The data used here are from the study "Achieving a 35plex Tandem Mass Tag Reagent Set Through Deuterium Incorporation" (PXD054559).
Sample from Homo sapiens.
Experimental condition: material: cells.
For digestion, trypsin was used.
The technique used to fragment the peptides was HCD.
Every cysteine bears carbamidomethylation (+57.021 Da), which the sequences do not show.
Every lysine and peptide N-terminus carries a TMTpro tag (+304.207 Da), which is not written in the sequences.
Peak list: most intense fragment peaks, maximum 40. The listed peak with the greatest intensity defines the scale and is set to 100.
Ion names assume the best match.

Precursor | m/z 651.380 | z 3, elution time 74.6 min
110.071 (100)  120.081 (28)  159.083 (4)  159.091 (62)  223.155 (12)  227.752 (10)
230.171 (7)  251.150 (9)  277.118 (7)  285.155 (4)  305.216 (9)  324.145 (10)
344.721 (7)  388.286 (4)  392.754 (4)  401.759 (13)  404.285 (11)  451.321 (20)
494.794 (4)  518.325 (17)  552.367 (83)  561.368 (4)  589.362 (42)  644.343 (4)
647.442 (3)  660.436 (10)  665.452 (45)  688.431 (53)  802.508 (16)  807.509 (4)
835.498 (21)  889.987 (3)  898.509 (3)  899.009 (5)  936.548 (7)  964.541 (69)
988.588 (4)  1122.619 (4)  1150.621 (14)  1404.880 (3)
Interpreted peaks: y1 451.32 | y2 552.37 | y3 665.45 | y4 802.51 | y4 2+ 401.76 | y5 988.59 | y5 2+ 494.79 | b1 404.29 | b2 518.33 | b3 589.36 | b4 688.43 | b5 835.50 | b6 964.54 | b7 1150.62 | b8 2+ 644.34 | y3-H2O 647.44 | y4-H2O 2+ 392.75 | a3 561.37 | a4 660.44 | a5 807.51 | a6 936.55 | a7 1122.62 | internal HI-CO 223.16 | internal HI 251.15 | internal FE 277.12 | internal NAV 285.16 | internal WH 324.15 | imm. H 110.07 | imm. F 120.08 | imm. W 159.09 | intact tag 305.22
Top hit: VNAVFEWHITK
Match confidence: almost certain
Other candidates: none close
PTMs: only the fixed ones | Molecular formula: C80[13C]14H144N18[15N]4O22 | Monoisotopic mass: 1951.1177 Da | Protein's organism: Homo sapiens